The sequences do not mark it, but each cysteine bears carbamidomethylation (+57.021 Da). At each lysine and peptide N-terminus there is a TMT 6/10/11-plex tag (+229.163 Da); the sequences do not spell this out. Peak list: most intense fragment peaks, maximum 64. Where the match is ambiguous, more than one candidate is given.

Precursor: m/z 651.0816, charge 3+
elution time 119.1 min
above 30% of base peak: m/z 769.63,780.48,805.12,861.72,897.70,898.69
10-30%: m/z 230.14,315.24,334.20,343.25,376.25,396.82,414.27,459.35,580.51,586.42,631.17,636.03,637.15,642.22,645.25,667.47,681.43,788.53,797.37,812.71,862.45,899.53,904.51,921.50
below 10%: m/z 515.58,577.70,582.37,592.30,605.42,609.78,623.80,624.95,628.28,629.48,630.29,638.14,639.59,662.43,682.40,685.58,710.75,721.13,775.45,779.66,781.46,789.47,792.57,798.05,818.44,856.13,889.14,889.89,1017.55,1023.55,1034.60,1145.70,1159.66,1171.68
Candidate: IAPAVVHIELFRK (near certain)
Modified residues: only the fixed ones | Chemical formula: C87[13C]8H157N21[15N]2O20 | Mass error: +2.3 ppm | Intensity explained: 49% | Bonds covered: 10 of 12 | Protein: Serine protease HTRA1 (HTRA1, Q92743) | Observed mass: 1950.223 Da | Residues whose order the peaks leave open: L10-R12
Assigned peaks:
  376.25 y1
  792.57 y4
  396.82 y4^2
  921.50 y5
  1034.60 y6
  1171.68 y7
  586.42 y7^2
  636.03 y8^2
  685.58 y9^2
  721.13 y10^2
  769.63 y11^2
  805.12 y12^2
  343.25 b1
  414.27 b2
  582.37 b4
  681.43 b5
  780.48 b6
  459.35 b7^2
  1159.66 b9
  580.51 b9^2
  788.53 b12^2
  662.43 y3-NH3
  775.45 y4-NH3
  904.51 y5-NH3
  315.24 a1
  645.25 p-H2O^3
  682.40 b5 M+1
  781.46 b6 M+1

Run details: Species of origin: Homo sapiens. Protein digestion was performed with trypsin. For these measurements the instrument was Orbitrap Fusion and fragmentation was done by CID. Low-resolution MS/MS; allow 0.5 m/z on fragment masses.